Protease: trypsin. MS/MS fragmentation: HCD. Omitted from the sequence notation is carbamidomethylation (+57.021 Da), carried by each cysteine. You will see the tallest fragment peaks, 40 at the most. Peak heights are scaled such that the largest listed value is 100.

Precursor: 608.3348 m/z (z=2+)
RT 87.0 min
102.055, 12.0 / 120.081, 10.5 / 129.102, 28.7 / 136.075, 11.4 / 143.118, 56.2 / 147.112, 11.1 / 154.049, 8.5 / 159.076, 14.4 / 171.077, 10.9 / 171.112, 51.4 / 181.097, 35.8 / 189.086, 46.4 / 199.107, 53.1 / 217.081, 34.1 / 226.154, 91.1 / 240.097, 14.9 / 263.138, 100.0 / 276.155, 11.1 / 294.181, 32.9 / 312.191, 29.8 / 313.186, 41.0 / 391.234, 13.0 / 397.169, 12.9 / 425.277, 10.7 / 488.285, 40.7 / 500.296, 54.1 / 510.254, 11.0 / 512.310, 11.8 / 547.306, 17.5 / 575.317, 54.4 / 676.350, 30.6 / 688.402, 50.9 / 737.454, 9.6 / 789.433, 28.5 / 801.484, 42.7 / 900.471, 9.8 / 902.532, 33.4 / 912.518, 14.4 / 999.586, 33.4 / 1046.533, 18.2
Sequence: SEPTIISPKPF - high, 99%
Mods: none
Precursor error: +0.3 ppm
Explained intensity: 75%
Backbone bonds with an ion: 8 of 10
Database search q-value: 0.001
Termini: one end was not made by the enzyme
Order taken from the database: S1-E2, P10-F11
Assigned peaks: 102.055 (imm E); 120.081 (imm F); 171.112 (int PT-CO); 181.097 (int PT-H2O); 189.086 (a2); 199.107 (int PT); 217.081 (b2); 226.154 (int PK); 263.138 (y2); 294.181 (int PTI-H2O); 312.191 (int PTI); 313.186 (int SPK); 391.234 (y3); 397.169 (b4-H2O); 425.277 (int PTII); 488.285 (y4); 500.296 (y9++); 510.254 (b5-H2O); 512.310 (int PTIIS); 575.317 (y5); 688.402 (y6); 801.484 (y7); 902.532 (y8); 999.586 (y9)